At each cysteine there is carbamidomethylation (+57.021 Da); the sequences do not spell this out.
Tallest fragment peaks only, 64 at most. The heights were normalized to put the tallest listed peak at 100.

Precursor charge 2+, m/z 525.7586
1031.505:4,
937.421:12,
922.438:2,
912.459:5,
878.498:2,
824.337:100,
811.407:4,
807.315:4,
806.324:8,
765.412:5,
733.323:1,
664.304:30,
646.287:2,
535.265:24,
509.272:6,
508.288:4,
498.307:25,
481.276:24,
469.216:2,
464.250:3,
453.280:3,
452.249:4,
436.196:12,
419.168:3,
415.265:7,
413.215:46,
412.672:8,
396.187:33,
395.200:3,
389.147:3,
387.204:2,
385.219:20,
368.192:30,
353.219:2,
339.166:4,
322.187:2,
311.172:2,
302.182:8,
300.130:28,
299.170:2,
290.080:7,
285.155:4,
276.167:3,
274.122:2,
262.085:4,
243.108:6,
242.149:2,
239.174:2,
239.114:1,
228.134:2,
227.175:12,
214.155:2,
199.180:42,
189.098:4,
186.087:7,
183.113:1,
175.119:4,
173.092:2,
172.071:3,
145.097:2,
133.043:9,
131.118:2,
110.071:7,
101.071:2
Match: LLCEVCTR 99%
Mods: only the fixed ones
Chemical formula: C42H75N13O14S2
Precursor error: +2.7 ppm
Cleavages seen: 7 of 7
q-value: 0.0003
Measured neutral mass: 1049.503 Da
Order taken from the database: none
Peak labels:
- y1+, 175.119
- y2+, 276.167
- y3+, 436.196
- y4+, 535.265
- y5+, 664.304
- y6+, 824.337
- y6++, 412.672
- y7+, 937.421
- y7++, 469.216
- b2+, 227.175
- b3+, 387.204
- y3-NH3+, 419.168
- y6-H2O+, 806.324
- y6-NH3+, 807.315
- a2+, 199.180
- internal-CT, 262.085
- internal-LC, 274.122
- internal-CE, 290.080
- internal-CEV, 389.147
- immonium C(cam), 133.043

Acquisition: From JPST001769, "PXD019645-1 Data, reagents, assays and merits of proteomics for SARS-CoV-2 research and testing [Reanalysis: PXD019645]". The protease here was trypsin. The data come from Orbitrap Fusion Lumos.